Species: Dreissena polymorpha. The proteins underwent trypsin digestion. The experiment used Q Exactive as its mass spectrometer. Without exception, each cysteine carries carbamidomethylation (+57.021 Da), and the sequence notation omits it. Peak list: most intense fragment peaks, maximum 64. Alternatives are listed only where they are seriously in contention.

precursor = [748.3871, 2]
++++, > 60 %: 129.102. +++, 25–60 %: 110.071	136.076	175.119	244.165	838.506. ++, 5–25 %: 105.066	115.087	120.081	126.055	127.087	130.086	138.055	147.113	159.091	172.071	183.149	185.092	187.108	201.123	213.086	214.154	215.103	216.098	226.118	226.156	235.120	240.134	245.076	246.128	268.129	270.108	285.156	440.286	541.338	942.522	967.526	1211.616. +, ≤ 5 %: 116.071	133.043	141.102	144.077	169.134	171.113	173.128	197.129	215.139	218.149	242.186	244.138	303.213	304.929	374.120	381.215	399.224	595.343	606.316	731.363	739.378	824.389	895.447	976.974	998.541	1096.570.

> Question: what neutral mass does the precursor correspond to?
1494.760 Da, where the mass equals 2 times (m/z − 1.00728).

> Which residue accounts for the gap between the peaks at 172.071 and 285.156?
Subtraction gives 113.085, which matches the residue mass of leucine or isoleucine (L/I) (113.084).

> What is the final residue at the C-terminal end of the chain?
K (lysine).

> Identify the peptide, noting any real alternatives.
{"NGLDEEPSLTPVPK": "99%"}

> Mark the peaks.
y1-H2O+ (129.102), y2+ (244.165), y8+ (838.506), y1+ (147.113), y11+ (1211.616), b2+ (172.071), b3+ (285.156), y4+ (440.286), y1-NH3+ (130.086), y2-H2O+ (226.156), y5+ (541.338), b3-NH3+ (268.129), int PSLTPV (595.343), y11++ (606.316), int PSLT (399.224), a2+ (144.077), prec-H2O++ (739.378), int DEE (374.120)

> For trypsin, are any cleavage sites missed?
Missed cleavages: none.

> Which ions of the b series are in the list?
b2 and b3.